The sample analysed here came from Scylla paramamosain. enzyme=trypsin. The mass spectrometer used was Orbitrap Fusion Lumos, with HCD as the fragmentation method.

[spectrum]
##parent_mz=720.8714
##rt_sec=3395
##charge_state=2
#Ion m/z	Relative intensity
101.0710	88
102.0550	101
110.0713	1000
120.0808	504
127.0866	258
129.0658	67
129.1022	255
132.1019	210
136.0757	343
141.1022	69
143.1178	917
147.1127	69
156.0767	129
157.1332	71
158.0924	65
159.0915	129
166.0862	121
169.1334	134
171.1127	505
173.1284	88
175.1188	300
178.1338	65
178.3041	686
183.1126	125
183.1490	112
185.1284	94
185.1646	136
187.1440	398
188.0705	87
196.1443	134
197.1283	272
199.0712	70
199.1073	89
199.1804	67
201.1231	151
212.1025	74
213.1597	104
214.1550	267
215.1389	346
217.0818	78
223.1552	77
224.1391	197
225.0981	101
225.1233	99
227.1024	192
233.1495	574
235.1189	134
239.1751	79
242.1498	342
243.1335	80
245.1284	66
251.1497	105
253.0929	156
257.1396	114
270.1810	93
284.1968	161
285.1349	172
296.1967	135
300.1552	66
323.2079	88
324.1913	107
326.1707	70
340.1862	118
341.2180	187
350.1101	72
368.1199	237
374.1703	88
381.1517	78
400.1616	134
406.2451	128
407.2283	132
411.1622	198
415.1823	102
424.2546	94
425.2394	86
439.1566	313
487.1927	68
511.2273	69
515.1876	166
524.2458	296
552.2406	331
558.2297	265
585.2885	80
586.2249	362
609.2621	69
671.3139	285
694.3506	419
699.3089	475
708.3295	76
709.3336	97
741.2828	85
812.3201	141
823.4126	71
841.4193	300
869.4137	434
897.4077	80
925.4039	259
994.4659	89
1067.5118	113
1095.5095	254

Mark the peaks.
m/z 132.1019: y1 +L
m/z 233.1495: y2 +T
m/z 171.1127: b2 +AV
m/z 284.1968: b3 +L
m/z 585.2885: b6 +ADD
m/z 869.4137: b8 +HF
m/z 1095.5095: b10 +PE
m/z 215.1389: y2-18
m/z 143.1178: a2
m/z 841.4193: a8
m/z 1067.5118: a10
m/z 300.1552: LAD internal
m/z 340.1862: PEI internal
m/z 368.1199: DDH internal
m/z 374.1703: FPE internal
m/z 400.1616: DHF internal
m/z 415.1823: LADD internal
m/z 439.1566: ADDH internal
m/z 511.2273: HFPE internal
m/z 515.1876: DDHF internal
m/z 102.0550: imm. E
m/z 110.0713: imm. H
m/z 120.0808: imm. F

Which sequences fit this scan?
1. AVLADDHFPEITL | very high, 99%